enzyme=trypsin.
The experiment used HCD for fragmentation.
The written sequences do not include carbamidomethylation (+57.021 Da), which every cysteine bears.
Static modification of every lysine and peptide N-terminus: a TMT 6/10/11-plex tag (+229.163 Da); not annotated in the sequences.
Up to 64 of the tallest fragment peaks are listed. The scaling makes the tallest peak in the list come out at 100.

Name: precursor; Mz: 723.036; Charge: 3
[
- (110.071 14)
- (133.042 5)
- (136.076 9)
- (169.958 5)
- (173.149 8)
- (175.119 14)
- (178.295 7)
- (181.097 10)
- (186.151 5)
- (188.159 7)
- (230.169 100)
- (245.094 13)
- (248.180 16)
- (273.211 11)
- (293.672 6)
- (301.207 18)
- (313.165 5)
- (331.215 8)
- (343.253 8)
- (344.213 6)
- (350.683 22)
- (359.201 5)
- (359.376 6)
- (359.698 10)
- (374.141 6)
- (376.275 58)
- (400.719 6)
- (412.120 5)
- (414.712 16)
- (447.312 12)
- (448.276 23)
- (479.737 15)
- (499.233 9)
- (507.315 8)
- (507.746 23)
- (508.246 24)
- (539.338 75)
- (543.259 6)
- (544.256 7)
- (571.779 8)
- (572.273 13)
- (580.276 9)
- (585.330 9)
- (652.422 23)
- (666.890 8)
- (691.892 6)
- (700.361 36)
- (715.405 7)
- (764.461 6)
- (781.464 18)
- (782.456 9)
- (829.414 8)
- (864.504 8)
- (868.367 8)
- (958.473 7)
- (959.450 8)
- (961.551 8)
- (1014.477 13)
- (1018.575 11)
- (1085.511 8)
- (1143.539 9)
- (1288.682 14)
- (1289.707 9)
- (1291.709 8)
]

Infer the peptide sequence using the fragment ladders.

With m/z 723.036 and charge 3+, the precursor has a neutral mass of 2166.086 Da.

The y-ion series, read from the C-terminus, with a start of 19.018 (water plus a proton):
y1 376.275: +357.257 = K(+229.16)
y2 539.338: +163.063 = Y
y3 652.422: +113.084 = L/I
y4 781.464: +129.042 = E
Going from the last y ion to the whole peptide (MH+): 1385.63 = a gap, not read here

In the b series, reading runs from the N-terminus and begins at a proton (1.007):
b1 301.207: +300.200 = A with the terminal +229.16
b2 448.276: +147.069 = F
b3 585.330: +137.054 = H
b4 700.361: +115.031 = D
b(n) 1014.477: +314.116 = a gap, not read here
b(n) 1085.511: +71.034 = A

From b 1085.511, y 781.464 and the neutral mass: 301.13 = a gap that may be D + W (this step gives no order)

That gives AFHD[314.116]A[301.13]ELYK; these steps do not settle the rest. L stands for leucine or isoleucine, which have the same mass.

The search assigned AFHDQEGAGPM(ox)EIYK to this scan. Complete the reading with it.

The gap of 314.116 is QEG, calculated 314.123.
The gap of 301.13 is GPM(ox), calculated 301.110.
Calculated mass 2166.082 Da; observed 2166.086 Da.

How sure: secure
Ions assigned: {"cleaved tag": 230.169, "y2": 539.338, "y1": 376.275, "b4": 700.361, "b7^2+i": 508.246, "y3": 652.422, "b7^2": 507.746, "b2": 448.276, "b4^2": 350.683, "y4": 781.464, "b1": 301.207, "b5^2": 414.712, "imm(H)": 110.071, "int. PM(ox)": 245.094, "b7": 1014.477, "y7-CH4SO": 1018.575, "a1": 273.211, "b7-NH3^2": 499.233, "b3": 585.330, "imm(Y)": 136.076, "y5-CH4SO": 864.504, "b9^2": 571.779, "b8": 1085.511, "y6-CH4SO": 961.551, "b8^2": 543.259}